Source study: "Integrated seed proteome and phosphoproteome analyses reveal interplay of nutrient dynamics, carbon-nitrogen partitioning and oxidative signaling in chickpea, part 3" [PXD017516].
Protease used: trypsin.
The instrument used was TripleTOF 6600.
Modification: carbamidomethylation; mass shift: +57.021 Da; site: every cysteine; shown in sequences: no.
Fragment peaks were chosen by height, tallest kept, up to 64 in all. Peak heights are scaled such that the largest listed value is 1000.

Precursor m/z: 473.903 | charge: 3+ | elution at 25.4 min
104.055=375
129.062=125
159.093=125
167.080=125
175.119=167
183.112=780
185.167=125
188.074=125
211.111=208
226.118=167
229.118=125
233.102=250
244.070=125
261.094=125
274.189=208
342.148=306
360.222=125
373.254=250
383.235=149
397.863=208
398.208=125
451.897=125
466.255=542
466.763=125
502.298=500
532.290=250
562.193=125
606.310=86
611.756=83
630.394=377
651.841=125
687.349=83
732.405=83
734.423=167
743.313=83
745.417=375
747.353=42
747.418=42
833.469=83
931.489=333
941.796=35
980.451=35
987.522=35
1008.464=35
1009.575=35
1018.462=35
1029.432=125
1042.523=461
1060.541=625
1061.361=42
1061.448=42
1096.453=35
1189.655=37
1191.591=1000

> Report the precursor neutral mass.
1418.687 Da; that is (m/z − 1.00728) times 3.

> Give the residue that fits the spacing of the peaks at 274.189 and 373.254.
Observed 99.065, residue mass 99.068, matched to valine (V).

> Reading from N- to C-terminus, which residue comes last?
Residue: arginine (R).

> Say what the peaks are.
| m/z | ion |
|---|---|
| 104.055 | imm. M |
| 159.093 | imm. W |
| 175.119 | y1 |
| 211.111 | b2-H2O |
| 229.118 | b2 |
| 274.189 | y2 |
| 342.148 | b3-H2O |
| 373.254 | y3 |
| 397.863 | y9+++ |
| 466.255 | y7++ |
| 502.298 | y4 |
| 562.193 | int MEWD |
| 630.394 | y5 |
| 745.417 | y6 |
| 931.489 | y7 |
| 1029.432 | b8-H2O |
| 1042.523 | y8-H2O |
| 1060.541 | y8 |
| 1191.591 | y9 |

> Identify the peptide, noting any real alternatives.
EVMEWDKEVVR
Probability: 99%
Other possibilities: none